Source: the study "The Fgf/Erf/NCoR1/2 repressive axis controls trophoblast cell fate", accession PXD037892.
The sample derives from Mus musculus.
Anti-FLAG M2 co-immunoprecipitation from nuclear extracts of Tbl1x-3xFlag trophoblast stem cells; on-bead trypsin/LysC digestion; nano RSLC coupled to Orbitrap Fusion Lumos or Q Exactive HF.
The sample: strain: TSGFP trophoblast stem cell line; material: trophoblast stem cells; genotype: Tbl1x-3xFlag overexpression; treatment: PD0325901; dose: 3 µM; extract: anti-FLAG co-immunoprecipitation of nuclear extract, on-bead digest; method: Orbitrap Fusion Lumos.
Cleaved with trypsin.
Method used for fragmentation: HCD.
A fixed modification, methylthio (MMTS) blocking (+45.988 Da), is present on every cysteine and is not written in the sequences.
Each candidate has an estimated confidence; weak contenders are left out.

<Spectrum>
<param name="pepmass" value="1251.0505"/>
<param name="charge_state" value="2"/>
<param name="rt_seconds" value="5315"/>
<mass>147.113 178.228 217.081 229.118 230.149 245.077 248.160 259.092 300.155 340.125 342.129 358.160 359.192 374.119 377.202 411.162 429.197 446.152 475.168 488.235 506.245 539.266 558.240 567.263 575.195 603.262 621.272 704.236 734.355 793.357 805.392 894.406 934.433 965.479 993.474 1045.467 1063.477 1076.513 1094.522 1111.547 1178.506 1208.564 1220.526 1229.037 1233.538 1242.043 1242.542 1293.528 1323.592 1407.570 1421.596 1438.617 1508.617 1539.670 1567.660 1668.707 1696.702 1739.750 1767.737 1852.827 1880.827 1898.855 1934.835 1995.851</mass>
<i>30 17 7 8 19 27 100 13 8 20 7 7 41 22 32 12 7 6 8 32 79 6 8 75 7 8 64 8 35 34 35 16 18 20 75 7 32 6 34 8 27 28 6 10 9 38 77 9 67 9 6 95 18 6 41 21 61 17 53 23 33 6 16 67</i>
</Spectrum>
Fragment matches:
y1	147.113
int. DE-CO	217.081
int. LD	229.118
y2-H2O	230.149
int. DE	245.077
y2	248.160
int. EE	259.092
int. ALD	300.155
b4	340.125
int. LDE	358.160
y3-H2O	359.192
int. DEE	374.119
y3	377.202
b5	411.162
int. EALD	429.197
int. TNDD	446.152
int. DEET	475.168
y4-H2O	488.235
y4	506.245
a6	539.266
b6	567.263
y5-H2O	603.262
y5	621.272
y6	734.355
b8	793.357
y7	805.392
b9	894.406
y8	934.433
a10	965.479
b10	993.474
y9-H2O	1045.467
y9	1063.477
b11-H2O	1076.513
b11	1094.522
y10	1178.506
b12	1208.564
precursor-H2O++	1242.043
precursor-NH3++	1242.542
y11	1293.528
b13	1323.592
y12	1407.570
b14-NH3	1421.596
b14	1438.617
y13	1508.617
a15	1539.670
b15	1567.660
a16	1668.707
b16	1696.702
a17	1739.750
b17	1767.737
a18	1852.827
b18	1880.827
y17	1934.835
b19	1995.851
First choice: AN[Ammonia-loss]GNARPETVTNDDEEALDEETK
P(correct): 35%
Other possibilities: ANGN[Ammonia-loss]ARPETVTNDDEEALDEETK (confidence 35%)
Measured neutral mass: 2500.086 Da